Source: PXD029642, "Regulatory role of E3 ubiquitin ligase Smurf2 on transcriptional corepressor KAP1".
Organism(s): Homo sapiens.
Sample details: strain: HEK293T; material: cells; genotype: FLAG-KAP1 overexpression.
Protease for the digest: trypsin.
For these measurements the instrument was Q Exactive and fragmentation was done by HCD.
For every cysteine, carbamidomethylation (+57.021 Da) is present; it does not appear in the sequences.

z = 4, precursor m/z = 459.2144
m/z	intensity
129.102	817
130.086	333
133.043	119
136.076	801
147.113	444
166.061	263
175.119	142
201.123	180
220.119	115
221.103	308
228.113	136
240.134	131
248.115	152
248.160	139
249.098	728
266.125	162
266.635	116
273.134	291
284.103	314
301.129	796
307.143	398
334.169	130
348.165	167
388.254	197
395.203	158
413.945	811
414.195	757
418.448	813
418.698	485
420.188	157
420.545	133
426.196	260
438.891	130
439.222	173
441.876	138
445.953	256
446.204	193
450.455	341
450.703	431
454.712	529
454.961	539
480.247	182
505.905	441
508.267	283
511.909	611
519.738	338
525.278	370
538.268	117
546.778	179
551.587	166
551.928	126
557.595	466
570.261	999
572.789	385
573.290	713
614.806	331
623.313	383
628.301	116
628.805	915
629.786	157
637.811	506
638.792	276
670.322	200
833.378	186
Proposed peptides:
  YHGSIHTGERPYECK: 99%
Modifications: only the fixed ones | Theoretical neutral mass: 1832.8264 Da | Intensity explained: 44% | Bonds covered: 7 of 14 | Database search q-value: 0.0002 | From protein: Zinc finger protein 669 (ZNF669, Q96BR6) | Protein positions: 351-365 | Organism: Homo sapiens
Peak annotations:
* 570.261 = y9²⁺
* 129.102 = y1-H2O
* 418.448 = y14⁴⁺
* 136.076 = imm(Y)
* 301.129 = b2
* 511.909 = y13³⁺
* 454.961 = parent-NH3⁴⁺
* 454.712 = parent-H2O⁴⁺
* 418.698 = y14⁴⁺ iso1
* 557.595 = y14³⁺
* 147.113 = y1
* 307.143 = y2
* 519.738 = y8²⁺
* 130.086 = y1-NH3
* 273.134 = a2
* 638.792 = y10²⁺
* 426.196 = y10³⁺
* 348.165 = b6²⁺
* 395.203 = internal-HGSI
* 629.786 = y10-H2O²⁺
* 133.043 = imm(C(cam))